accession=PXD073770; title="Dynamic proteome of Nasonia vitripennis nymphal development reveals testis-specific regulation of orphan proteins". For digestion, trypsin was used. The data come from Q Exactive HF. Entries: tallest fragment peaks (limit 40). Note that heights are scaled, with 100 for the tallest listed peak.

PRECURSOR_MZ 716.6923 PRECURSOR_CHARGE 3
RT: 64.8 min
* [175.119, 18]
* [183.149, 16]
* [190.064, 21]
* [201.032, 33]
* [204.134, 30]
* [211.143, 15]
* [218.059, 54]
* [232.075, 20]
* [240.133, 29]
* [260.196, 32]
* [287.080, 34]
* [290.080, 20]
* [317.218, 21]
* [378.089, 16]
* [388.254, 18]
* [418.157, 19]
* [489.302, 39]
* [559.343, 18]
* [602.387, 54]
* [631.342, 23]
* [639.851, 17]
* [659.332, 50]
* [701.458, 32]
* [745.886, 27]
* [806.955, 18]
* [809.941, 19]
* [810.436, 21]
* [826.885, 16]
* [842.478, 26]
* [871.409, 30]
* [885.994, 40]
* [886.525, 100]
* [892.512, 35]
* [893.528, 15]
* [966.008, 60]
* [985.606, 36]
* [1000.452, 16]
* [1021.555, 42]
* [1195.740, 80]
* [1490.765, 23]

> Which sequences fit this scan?
GC(cam)C(cam)SAC(cam)EKPIVGQVITALGK [99%]

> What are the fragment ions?
204.134 = y2; 317.218 = y3; 388.254 = y4; 489.302 = y5; 602.387 = y6; 701.458 = y7; 886.525 = y9; 985.606 = y10; 1195.740 = y12; 806.955 = y15^2; 842.478 = y16^2; 885.994 = y17^2; 966.008 = y18^2; 218.059 = b2; 378.089 = b3; 190.064 = a2; 183.149 = int. PI-CO; 211.143 = int. PI; 232.075 = int. AC(cam); 290.080 = int. C(cam)E
Another precursor seems to contribute: KAC(cam)WIPDEKEGYLLGEIK (3+, m/z 717.04): 260.196 = y2; 559.343 = y5; 659.332 = b5; 871.409 = b7; 892.512 = y8; 1000.452 = b8; 1021.555 = y9; 1490.765 = y13